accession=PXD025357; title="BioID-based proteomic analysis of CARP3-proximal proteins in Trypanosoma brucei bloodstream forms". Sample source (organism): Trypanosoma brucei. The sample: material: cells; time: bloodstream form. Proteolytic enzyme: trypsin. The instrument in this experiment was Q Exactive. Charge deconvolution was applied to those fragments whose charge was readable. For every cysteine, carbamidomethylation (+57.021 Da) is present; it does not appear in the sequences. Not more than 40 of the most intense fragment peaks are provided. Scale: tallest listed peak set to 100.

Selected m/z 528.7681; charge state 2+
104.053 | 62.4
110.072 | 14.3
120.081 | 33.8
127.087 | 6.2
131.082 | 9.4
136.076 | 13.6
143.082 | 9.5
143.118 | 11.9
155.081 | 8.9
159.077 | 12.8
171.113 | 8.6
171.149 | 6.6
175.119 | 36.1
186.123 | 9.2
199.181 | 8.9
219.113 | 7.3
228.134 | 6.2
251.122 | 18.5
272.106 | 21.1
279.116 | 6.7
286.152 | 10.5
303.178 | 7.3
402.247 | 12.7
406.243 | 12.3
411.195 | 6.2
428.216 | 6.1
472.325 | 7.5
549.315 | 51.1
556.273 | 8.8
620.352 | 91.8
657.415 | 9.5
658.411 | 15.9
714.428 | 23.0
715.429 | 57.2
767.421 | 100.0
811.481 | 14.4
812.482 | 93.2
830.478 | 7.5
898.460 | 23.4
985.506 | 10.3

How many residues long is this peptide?
It has 9 residues.

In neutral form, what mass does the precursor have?
Multiplying (m/z − 1.00728) by 2 gives a neutral mass of 1055.522 Da.

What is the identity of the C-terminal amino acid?
Arginine (R).

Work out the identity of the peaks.
175.119 y1 +R | 303.178 y2 +Q | 402.247 y3 +V | 549.315 y4 +F | 620.352 y5 +A | 767.421 y6 +F | 898.460 y7 +M | 159.077 b2 +AS | 286.152 y2-17 | 272.106 b3-18 | 131.082 a2 | 219.113 internal-FA | 228.134 internal-VQ | 251.122 internal-MF-28 | 279.116 internal-MF | 104.053 imm M | 120.081 imm F

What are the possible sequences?
ASMFAFVQR (firm)

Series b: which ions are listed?
b2.

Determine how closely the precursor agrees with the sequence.
With a calculated m/z of 528.7684, the error comes to -0.6 ppm.

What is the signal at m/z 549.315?
m/z 549.315 is labelled y4, which refers to the last 4 residues (FVQR), charge 1+.

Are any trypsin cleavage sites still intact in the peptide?
No, none.